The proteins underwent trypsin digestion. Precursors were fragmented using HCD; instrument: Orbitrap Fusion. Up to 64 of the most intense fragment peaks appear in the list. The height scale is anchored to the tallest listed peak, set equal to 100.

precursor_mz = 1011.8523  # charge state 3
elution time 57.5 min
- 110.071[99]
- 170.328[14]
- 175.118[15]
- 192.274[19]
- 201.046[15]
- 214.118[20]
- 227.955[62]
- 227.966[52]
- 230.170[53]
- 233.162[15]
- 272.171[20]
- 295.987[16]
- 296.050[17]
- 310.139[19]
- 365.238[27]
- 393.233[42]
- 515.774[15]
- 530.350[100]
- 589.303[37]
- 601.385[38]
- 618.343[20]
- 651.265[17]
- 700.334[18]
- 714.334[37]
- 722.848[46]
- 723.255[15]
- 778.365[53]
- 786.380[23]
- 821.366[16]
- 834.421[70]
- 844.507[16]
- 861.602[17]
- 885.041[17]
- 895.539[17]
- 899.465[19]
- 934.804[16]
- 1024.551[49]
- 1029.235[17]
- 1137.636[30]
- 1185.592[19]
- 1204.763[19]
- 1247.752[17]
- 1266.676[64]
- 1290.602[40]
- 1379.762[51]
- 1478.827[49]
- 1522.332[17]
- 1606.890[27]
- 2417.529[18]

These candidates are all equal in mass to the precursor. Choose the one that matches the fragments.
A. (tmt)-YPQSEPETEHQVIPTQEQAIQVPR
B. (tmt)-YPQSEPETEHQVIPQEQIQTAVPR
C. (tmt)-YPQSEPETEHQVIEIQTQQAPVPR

Answer: C
Ion matches (b and y): 12 for A, 12 for B and 14 for C.

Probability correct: 99%
Identified fragments: imm. H = 110.071, y1 = 175.118, whole tag = 230.170, y2 = 272.171, a1 = 365.238, b1 = 393.233, b3 = 618.343, b10²⁺ = 714.334, b11²⁺ = 778.365, b5 = 834.421, y9 = 1024.551, y10 = 1137.636, y11 = 1266.676, b9 = 1290.602, y12 = 1379.762, y13 = 1478.827, y14 = 1606.890